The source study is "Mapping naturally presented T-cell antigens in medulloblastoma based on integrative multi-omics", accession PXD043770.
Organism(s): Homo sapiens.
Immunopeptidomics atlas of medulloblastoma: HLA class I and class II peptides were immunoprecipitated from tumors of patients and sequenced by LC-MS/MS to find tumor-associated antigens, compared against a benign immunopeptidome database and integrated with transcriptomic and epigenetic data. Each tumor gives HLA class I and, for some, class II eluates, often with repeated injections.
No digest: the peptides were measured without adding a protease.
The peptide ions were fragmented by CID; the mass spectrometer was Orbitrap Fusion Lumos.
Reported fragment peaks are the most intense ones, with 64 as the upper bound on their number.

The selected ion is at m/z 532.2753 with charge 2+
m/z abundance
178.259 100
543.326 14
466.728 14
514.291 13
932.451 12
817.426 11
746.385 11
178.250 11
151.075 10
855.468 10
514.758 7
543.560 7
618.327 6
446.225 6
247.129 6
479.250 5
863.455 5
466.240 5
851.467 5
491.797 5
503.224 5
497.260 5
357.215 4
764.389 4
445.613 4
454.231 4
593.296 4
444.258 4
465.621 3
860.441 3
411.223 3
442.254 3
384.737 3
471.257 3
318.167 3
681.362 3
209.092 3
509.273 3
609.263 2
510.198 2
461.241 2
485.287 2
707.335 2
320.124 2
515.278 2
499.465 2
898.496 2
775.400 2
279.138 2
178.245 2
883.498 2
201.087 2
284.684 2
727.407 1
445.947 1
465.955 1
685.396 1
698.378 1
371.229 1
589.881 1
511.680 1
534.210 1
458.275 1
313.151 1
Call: KEVNFQADL
P(correct): 99%
Molecular formula: C47H74N12O16; Theoretical neutral mass: 1062.5346 Da; Precursor mass error: +1.4 ppm; Explained intensity: 23%; Backbone bonds with an ion: 6 of 8; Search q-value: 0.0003; Taxon: Homo sapiens; Stretches of unproven order: K1-V3
Peak assignments:
247.129 y2
318.167 y3
446.225 y4
593.296 y5
707.335 y6
357.215 b3
471.257 b4
618.327 b5
746.385 b6
817.426 b7
932.451 b8
466.728 b8^2
454.231 b4-NH3